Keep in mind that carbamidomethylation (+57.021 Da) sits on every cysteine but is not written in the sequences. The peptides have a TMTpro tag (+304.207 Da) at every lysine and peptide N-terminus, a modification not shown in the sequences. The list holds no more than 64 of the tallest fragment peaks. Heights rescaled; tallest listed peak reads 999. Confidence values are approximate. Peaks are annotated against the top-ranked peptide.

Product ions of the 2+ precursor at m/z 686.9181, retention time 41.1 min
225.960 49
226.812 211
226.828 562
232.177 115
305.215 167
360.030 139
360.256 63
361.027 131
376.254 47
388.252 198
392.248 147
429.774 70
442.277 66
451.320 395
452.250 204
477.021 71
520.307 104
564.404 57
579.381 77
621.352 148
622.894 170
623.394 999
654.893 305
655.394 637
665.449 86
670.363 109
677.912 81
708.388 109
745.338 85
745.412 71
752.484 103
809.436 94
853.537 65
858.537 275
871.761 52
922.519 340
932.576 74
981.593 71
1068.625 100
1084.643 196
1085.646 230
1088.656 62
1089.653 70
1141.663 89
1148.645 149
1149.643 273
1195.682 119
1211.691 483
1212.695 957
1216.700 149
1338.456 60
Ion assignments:
- y1, 451.320
- y2, 564.404
- y3, 665.449
- y4, 752.484
- y5, 853.537
- y6, 981.593
- b1, 392.248
- b2, 520.307
- b3, 621.352
- b4, 708.388
- b5, 809.436
- b6, 922.519
- p-H2O^2, 677.912
- cleaved tag, 305.215
Sequence: SQTSTLK (0.99)
Chemical formula: C47[13C]14H107N11[15N]4O19 | Monoisotopic mass: 1371.8219 Da | Explained intensity: 20% | Backbone bonds with an ion: 6 of 6 | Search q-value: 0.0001 | Neutral mass: 1371.822 Da

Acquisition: Proteins were proteolysed with trypsin. The instrument in this experiment was Orbitrap Fusion Lumos.